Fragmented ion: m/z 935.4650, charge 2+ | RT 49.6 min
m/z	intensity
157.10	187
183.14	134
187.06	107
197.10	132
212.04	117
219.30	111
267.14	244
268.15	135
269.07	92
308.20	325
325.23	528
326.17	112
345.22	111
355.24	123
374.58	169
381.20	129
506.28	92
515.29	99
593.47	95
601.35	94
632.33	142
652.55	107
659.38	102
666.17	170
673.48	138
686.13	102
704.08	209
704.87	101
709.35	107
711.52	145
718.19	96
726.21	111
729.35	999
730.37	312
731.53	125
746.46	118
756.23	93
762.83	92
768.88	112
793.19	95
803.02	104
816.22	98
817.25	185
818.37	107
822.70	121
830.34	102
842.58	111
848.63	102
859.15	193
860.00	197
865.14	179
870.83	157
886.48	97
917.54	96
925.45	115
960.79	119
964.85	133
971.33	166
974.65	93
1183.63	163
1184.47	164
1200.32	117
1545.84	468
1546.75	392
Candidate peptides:
- NPIPFEMAQIPGPEMAK [probable]
PTMs: none | Molecular formula: C84H132N20O24S2 | Species: Methanothrix soehngenii | Residues whose order the peaks leave open: N1-P2, P4-Q9, G12-K17
Labelled peaks:
b2: 212.04
b3-17: 308.20
b3: 325.23
y6: 632.33
y7: 729.35
y7 isotope: 730.37
y8: 842.58
y14: 1545.84
y14 isotope: 1546.75

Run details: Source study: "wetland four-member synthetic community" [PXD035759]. Recorded for this sample: organism: Ruminiclostridium cellulolyticum + Desulfovibrio vulgaris + Methanospirillum hungatei + Methanosaeta concilii; strain: H10 + Hildenborough + JF-1 + GP6; material: cells (quad-culture cell pellet); medium: modified VM medium with 10 g/L cellulose. For digestion, trypsin was used. Spectra from LTQ Orbitrap Elite, fragmentation method HCD. Low-resolution MS/MS; allow 0.5 m/z on fragment masses.